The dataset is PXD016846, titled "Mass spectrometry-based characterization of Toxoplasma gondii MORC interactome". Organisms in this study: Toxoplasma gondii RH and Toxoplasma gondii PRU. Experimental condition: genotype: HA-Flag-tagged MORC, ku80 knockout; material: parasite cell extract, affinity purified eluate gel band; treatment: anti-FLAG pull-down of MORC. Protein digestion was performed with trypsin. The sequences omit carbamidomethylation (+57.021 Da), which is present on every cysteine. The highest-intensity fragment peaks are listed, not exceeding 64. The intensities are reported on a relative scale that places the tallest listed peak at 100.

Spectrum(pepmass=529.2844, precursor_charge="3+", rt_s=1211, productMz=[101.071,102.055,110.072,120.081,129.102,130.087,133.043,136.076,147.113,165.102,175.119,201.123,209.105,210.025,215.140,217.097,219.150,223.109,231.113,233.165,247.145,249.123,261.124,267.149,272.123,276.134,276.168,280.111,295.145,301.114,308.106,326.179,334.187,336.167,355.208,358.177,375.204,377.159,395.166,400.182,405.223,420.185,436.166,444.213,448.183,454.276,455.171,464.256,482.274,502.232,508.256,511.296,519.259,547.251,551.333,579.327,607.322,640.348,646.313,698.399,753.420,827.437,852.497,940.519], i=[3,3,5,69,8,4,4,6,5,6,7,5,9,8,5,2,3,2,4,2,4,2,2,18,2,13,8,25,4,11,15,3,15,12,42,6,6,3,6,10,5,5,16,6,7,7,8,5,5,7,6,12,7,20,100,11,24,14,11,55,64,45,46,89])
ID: VGDQFVLEFPVHAK, 0.99
Precursor mass error: +0.8 ppm; Intensity explained: 61%; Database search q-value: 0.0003; Protein match: Apicoplast cell division cycle 48 protein (C9WWW5); Protein positions: 386-399
Ions assigned: {"101.071": "Q immonium", "102.055": "E immonium", "110.072": "H immonium", "120.081": "F immonium", "129.102": "a2", "130.087": "y1-17", "147.113": "y1", "201.123": "y2-17", "209.105": "internal-HA", "219.150": "internal-FV-28", "247.145": "internal-FV", "272.123": "b3", "276.134": "internal-QF", "276.168": "y5^2", "301.114": "internal-GDQ", "334.187": "internal-PVH", "355.208": "y3", "375.204": "internal-QFV", "400.182": "b4", "405.223": "y7-18^2", "448.183": "internal-GDQF", "454.276": "y4", "511.296": "y9-18^2", "547.251": "b5", "551.333": "y5", "646.313": "b6", "698.399": "y6", "827.437": "y7", "940.519": "y8"}